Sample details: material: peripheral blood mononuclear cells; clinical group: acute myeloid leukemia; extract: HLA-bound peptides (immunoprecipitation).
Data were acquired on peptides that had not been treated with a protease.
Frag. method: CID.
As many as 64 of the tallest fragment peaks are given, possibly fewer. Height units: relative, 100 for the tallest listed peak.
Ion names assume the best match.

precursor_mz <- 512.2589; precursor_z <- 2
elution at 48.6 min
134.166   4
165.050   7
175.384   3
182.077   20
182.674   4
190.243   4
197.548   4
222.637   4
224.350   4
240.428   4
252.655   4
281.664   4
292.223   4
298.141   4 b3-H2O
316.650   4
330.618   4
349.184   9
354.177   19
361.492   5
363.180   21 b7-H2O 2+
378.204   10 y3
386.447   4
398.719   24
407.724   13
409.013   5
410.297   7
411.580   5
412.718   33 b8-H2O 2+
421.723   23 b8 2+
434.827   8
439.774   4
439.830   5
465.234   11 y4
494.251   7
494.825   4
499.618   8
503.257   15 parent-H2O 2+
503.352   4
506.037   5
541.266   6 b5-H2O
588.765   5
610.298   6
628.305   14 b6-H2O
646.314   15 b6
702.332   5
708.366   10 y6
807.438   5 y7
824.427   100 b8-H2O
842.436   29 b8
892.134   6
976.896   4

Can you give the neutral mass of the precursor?
1022.503 Da, obtained as 2 × (m/z − 1.00728).

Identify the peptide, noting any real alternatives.
ESVSRSPVY
How sure: 99%

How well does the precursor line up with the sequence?
Computed m/z 512.2589, giving 0.0 ppm error.